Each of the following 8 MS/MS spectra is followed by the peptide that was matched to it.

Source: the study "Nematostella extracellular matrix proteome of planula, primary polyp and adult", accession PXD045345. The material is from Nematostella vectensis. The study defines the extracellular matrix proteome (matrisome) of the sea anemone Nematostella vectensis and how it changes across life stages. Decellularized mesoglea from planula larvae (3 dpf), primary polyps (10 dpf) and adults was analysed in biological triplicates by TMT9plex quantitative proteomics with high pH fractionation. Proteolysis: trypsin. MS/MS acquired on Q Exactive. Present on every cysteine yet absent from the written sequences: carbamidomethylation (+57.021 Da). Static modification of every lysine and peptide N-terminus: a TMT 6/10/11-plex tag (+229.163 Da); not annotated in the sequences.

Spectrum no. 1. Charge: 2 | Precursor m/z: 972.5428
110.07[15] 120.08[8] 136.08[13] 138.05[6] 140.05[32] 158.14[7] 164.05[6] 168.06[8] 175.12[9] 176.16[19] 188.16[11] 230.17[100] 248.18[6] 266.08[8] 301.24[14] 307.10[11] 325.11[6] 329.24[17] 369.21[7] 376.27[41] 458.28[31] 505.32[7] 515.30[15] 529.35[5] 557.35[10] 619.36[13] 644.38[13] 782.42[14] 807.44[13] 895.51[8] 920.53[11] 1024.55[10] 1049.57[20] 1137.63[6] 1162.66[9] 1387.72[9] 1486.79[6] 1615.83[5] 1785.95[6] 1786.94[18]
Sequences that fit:
1. VEVSYIEIYNEK | 0.99
Measured neutral mass: 1943.071 Da | Order taken from the database: none
Assignments:
* 230.17 = whole tag
* 376.27 = y1
* 458.28 = b2
* 1049.57 = b7
* 329.24 = b1
* 301.24 = a1
* 782.42 = y4
* 644.38 = b4
* 136.08 = immonium Y
* 807.44 = b5
* 619.36 = y3
* 920.53 = b6
* 557.35 = b3
* 1024.55 = y6
* 1162.66 = b8
* 1387.72 = y9
* 895.51 = y5
* 505.32 = y2
* 1486.79 = y10
* 1137.63 = y7
* 1615.83 = y11
* 529.35 = a3

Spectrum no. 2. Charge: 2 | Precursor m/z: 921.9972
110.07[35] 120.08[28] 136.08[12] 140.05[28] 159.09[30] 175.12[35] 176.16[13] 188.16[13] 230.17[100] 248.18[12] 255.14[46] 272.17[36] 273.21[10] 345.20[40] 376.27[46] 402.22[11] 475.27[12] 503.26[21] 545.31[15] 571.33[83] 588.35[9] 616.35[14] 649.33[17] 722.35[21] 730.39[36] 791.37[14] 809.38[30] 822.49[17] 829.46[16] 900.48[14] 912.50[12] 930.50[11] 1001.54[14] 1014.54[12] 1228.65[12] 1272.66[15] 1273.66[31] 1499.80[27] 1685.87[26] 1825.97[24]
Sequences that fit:
1. DGTLNVTAVGDWLPR | 0.99
Measured neutral mass: 1841.980 Da | Order taken from the database: V9-D11, W12-L13
Assignments:
* 230.17 = whole tag
* 571.33 = y4
* 255.14 = y2-NH3
* 345.20 = b1
* 272.17 = y2
* 730.39 = b5
* 175.12 = y1
* 159.09 = immonium W
* 503.26 = b3
* 829.46 = b6
* 1272.66 = b11
* 1001.54 = b8
* 616.35 = b4
* 912.50 = b7-H2O
* 1014.54 = y9
* 475.27 = a3
* 930.50 = b7
* 402.22 = b2
* 588.35 = a4

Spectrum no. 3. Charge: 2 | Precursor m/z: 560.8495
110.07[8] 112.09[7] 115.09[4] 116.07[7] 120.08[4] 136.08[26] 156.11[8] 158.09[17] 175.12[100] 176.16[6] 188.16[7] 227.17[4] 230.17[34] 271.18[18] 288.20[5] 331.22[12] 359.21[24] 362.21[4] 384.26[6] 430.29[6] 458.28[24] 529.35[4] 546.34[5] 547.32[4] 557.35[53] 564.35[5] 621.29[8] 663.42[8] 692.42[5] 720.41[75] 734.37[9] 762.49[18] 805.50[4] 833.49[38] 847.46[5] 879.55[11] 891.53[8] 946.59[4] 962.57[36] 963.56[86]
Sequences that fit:
1. EVVYLLR | 0.99
Measured neutral mass: 1119.684 Da | Order taken from the database: none
Assignments:
* 175.12 = y1
* 720.41 = b4
* 557.35 = b3
* 833.49 = b5
* 230.17 = whole tag
* 136.08 = immonium Y
* 458.28 = b2
* 359.21 = b1
* 271.18 = y2-NH3
* 762.49 = y6
* 158.09 = y1-NH3
* 331.22 = a1
* 663.42 = y5
* 112.09 = immonium R-NH3
* 430.29 = a2
* 384.26 = y3-NH3
* 288.20 = y2
* 564.35 = y4
* 692.42 = a4
* 362.21 = VVY internal
* 529.35 = a3
* 547.32 = y4-NH3
* 227.17 = LL internal
* 805.50 = a5

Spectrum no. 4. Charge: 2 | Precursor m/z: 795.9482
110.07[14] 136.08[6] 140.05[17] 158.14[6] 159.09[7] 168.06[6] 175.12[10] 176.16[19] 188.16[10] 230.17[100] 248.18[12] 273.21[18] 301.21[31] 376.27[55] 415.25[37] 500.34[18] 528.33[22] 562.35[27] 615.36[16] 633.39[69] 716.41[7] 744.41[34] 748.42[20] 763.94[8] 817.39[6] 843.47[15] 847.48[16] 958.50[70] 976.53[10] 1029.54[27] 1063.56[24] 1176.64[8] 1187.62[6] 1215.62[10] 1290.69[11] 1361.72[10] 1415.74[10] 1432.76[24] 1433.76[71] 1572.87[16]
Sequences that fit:
1. ANLSEVDAWK | 0.99
Measured neutral mass: 1589.882 Da | Order taken from the database: none
Assignments:
* 230.17 = whole tag
* 958.50 = b7
* 633.39 = y3
* 376.27 = y1
* 415.25 = b2
* 744.41 = b5
* 301.21 = b1
* 1029.54 = b8
* 562.35 = y2
* 1063.56 = y7
* 528.33 = b3
* 748.42 = y4
* 500.34 = a3
* 273.21 = a1
* 615.36 = b4
* 847.48 = y5
* 843.47 = b6
* 1290.69 = y9
* 976.53 = y6
* 1215.62 = b9
* 1176.64 = y8
* 159.09 = immonium W
* 716.41 = a5
* 1187.62 = a9

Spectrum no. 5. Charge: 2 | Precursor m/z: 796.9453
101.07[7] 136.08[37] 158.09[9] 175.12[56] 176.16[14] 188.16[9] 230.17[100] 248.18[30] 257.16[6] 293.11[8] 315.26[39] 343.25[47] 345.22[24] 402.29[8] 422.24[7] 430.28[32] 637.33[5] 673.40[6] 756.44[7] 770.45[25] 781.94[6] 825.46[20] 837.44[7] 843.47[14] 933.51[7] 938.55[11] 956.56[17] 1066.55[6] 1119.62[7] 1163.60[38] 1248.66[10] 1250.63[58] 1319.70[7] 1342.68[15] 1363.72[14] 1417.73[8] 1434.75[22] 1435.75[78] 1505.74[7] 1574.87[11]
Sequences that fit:
1. ISPTQSLYEAVR | 0.99
Measured neutral mass: 1591.876 Da | Order taken from the database: T4-Q5
Assignments:
* 230.17 = whole tag
* 1250.63 = y11
* 175.12 = y1
* 343.25 = b1
* 315.26 = a1
* 1163.60 = y10
* 136.08 = immonium Y
* 430.28 = b2
* 345.22 = y3
* 825.46 = b6-H2O
* 956.56 = b7
* 843.47 = b6
* 938.55 = b7-H2O
* 1248.66 = b9
* 158.09 = y1-NH3
* 402.29 = a2
* 293.11 = YE internal
* 101.07 = immonium Q
* 1319.70 = b10
* 837.44 = y7
* 756.44 = b5
* 1119.62 = b8
* 1066.55 = y9
* 257.16 = y2-NH3
* 637.33 = y5

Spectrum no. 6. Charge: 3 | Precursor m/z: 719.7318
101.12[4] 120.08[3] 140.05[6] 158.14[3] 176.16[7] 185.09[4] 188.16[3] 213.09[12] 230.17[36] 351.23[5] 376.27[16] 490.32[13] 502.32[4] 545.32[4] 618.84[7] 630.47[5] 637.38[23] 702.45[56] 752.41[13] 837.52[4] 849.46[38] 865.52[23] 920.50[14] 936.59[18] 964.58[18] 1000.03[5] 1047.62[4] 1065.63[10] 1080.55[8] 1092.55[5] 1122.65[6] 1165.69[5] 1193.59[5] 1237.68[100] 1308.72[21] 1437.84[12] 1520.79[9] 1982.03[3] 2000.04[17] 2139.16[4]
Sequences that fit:
1. KDYVTGDAPDFNK | 0.99
Measured neutral mass: 2156.174 Da | Order taken from the database: K1-D2
Assignments:
* 1237.68 = b7
* 702.45 = b2
* 849.46 = y5
* 230.17 = whole tag
* 637.38 = y3
* 865.52 = b3
* 1308.72 = b8
* 964.58 = b4
* 936.59 = a4
* 376.27 = y1
* 920.50 = y6
* 490.32 = y2
* 752.41 = y4
* 213.09 = PD internal
* 1065.63 = b5
* 1520.79 = b10
* 1122.65 = b6
* 1193.59 = y9
* 1092.55 = y8
* 837.52 = a3
* 1047.62 = b5-H2O
* 185.09 = PD-CO internal
* 120.08 = immonium F

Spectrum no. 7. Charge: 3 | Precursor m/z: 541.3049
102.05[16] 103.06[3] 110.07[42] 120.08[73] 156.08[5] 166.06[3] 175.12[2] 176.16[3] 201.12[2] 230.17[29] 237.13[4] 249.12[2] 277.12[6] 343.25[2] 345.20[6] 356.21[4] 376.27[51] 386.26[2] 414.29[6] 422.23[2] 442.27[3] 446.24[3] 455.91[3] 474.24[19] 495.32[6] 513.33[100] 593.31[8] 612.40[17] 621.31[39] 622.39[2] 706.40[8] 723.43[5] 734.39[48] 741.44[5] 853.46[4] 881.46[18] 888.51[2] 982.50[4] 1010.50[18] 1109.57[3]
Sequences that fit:
1. DEFLFEVHK | 0.99
Measured neutral mass: 1620.893 Da | Order taken from the database: none
Assignments:
* 513.33 = y2
* 120.08 = immonium F
* 376.27 = y1
* 734.39 = b4
* 110.07 = immonium H
* 621.31 = b3
* 230.17 = whole tag
* 474.24 = b2
* 1010.50 = b6
* 881.46 = b5
* 612.40 = y3
* 102.05 = immonium E
* 706.40 = a4
* 593.31 = a3
* 345.20 = b1
* 277.12 = EF internal
* 495.32 = y2-H2O
* 723.43 = y4-H2O
* 741.44 = y4
* 853.46 = a5
* 237.13 = VH internal
* 982.50 = a6
* 446.24 = a2
* 1109.57 = b7
* 888.51 = y5
* 249.12 = EF-CO internal

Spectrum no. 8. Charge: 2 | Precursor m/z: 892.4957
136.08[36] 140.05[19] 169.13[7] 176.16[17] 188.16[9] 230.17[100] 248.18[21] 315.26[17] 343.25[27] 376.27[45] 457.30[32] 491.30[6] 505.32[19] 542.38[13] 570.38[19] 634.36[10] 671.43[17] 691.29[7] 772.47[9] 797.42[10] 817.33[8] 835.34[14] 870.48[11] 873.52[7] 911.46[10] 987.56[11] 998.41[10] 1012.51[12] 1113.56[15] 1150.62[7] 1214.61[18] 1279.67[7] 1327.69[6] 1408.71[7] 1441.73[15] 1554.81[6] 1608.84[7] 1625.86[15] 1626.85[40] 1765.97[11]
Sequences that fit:
1. LNLTTTNYEEK | 0.99
Measured neutral mass: 1782.977 Da | Order taken from the database: none
Assignments:
* 230.17 = whole tag
* 376.27 = y1
* 136.08 = immonium Y
* 457.30 = b2
* 343.25 = b1
* 505.32 = y2
* 570.38 = b3
* 1214.61 = y8
* 315.26 = a1
* 671.43 = b4
* 1441.73 = y10
* 1113.56 = y7
* 542.38 = a3
* 1012.51 = y6
* 987.56 = b7
* 634.36 = y3
* 911.46 = y5
* 797.42 = y4
* 772.47 = b5
* 1279.67 = b9
* 873.52 = b6
* 1408.71 = b10
* 1150.62 = b8
* 1327.69 = y9